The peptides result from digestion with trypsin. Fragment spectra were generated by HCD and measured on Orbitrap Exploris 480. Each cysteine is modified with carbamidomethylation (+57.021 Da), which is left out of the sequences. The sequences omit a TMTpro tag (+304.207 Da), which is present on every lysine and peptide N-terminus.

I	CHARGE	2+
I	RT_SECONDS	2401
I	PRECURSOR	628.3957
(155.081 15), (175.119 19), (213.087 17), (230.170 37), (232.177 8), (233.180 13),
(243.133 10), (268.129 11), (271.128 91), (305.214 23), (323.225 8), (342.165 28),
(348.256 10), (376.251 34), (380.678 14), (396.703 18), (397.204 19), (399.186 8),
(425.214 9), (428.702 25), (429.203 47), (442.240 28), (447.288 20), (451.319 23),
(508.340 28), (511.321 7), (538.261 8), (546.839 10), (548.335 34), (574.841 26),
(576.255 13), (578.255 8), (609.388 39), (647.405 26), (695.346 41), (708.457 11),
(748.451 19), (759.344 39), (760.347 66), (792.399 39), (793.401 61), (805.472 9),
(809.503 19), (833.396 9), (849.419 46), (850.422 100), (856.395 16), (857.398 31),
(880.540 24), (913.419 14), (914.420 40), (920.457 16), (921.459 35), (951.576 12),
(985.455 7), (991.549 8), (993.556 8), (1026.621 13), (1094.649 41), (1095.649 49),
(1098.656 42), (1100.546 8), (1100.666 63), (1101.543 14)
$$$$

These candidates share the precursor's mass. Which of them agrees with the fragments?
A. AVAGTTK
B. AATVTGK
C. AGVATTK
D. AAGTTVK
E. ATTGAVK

Candidate B. A count of matched b and y ions gives 4 for A, 12 for B, 4 for C, 6 for D and 4 for E.

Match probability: 99%
Ion assignments: 305.214 -> tag ion, 348.256 -> a1+, 376.251 -> b1+, 447.288 -> b2+, 451.319 -> y1+, 508.340 -> y2+, 548.335 -> b3+, 609.388 -> y3+, 647.405 -> b4+, 708.457 -> y4+, 748.451 -> b5+, 805.472 -> b6+, 809.503 -> y5+, 880.540 -> y6+